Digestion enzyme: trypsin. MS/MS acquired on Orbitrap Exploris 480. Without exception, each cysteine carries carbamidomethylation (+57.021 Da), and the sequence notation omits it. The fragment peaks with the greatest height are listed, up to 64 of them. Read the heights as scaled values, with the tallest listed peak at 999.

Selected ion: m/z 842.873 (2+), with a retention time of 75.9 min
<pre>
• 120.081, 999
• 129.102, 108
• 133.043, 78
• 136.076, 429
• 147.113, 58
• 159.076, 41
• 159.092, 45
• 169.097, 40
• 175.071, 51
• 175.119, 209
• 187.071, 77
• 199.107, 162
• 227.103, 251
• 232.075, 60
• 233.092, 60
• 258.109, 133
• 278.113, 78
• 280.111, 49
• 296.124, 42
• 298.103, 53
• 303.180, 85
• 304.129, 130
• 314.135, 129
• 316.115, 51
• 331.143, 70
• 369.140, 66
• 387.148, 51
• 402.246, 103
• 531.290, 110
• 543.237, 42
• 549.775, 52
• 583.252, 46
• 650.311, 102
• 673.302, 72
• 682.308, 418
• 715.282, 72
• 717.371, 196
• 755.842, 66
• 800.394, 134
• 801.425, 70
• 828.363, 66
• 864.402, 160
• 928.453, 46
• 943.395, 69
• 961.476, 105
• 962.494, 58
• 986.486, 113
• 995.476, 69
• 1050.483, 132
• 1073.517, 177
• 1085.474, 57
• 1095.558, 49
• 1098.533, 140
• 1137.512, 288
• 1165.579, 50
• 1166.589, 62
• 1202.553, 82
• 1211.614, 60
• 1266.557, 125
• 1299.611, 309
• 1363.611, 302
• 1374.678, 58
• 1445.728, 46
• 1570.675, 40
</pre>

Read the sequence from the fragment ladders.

The neutral mass of the precursor (m/z 842.873, 2+) is 1683.731 Da.

Beginning at water plus a proton (19.018), read the y ions from the C-terminus:
y1 175.119: +156.101 = R
y2 303.180: +128.061 = Q
y3 402.246: +99.066 = V
y4 531.290: +129.044 = E
y5 717.371: +186.081 = W
y6 864.402: +147.031 = M(+15.99)
y7 1050.483: +186.081 = W
y8 1137.512: +87.029 = S
y9 1266.557: +129.045 = E
y10 1363.611: +97.054 = P
Interval from the last y ion to the full peptide (MH+): 321.13 = a gap, left open

Sequence with mass gaps: {321.13}PESWM[Oxidation]WEVQR.

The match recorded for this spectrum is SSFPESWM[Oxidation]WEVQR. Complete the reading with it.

SSF accounts for the 321.13 gap (calc. 321.132).
Its calculated mass is 1683.735 Da, and the precursor gives 1683.731.

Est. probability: 99%
Fragment matches: 120.081 = Imm-F; 682.308 = y10++; 1299.611 = y10-CH4SO+; 1363.611 = y10+; 1137.512 = y8+; 227.103 = internal-PE; 175.119 = y1+; 717.371 = y5+; 1073.517 = y8-CH4SO+; 199.107 = internal-PE-CO; 864.402 = y6+; 1050.483 = y7+; 304.129 = b3-H2O+; 314.135 = internal-PES; 1266.557 = y9+; 986.486 = y7-CH4SO+; 531.290 = y4+; 402.246 = y3+; 650.311 = y10-CH4SO++; 303.180 = y2+; 1202.553 = y9-CH4SO+; 673.302 = y10-H2O++; 755.842 = y11++; 175.071 = b2+; 159.092 = Imm-W; 296.124 = internal-PES-H2O
Another precursor seems to contribute: EADAMAVDGGQVYTAGK [z=2] - 147.113 = y1+; 316.115 = b3+; 387.148 = b4+; 995.476 = y10+; 1165.579 = y12+